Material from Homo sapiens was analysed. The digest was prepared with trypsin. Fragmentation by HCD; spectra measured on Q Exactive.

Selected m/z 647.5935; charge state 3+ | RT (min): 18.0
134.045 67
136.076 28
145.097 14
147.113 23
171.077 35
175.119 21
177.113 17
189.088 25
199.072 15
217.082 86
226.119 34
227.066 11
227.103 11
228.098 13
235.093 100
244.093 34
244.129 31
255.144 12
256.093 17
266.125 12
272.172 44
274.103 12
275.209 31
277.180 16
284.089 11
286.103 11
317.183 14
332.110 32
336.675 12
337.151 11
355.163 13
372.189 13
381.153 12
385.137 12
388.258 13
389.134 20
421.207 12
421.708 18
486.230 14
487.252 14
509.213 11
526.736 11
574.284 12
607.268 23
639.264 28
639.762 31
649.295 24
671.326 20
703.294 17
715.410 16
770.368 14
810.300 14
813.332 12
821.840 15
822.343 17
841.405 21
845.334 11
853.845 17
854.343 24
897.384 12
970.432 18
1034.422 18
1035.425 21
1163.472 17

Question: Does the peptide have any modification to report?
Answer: Yep: oxidation on M8.

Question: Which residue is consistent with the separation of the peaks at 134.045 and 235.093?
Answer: Between the peaks lies a gap of 101.048, matching threonine (T), for which the residue mass is 101.048.

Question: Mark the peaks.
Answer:
y1: 134.045
imm Y: 136.076
y2-H2O: 217.082
b2-H2O: 226.119
b2-NH3: 227.103
y2: 235.093
int DQ: 244.093
b2: 244.129
int GDT-H2O: 256.093
int HQ: 266.125
int GDT: 274.103
y3-H2O: 332.110
b3-NH3: 355.163
b3: 372.189
int HQD: 381.153
y4-H2O: 389.134
b5: 486.230
b9-NH3++: 509.213
b11++: 639.264
b11++ 13C: 639.762
b6: 649.295
b12++: 703.294
b15-NH3++: 845.334
b15++: 853.845
b15++ 13C: 854.343
b8: 897.384

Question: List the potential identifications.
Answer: KDQGGYTM(ox)HQDQEGDTD 0.99

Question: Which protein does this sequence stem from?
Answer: Microtubule-associated protein tau (MAPT, P10636), residues 24 to 40.

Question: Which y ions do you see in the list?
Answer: y1 and y2.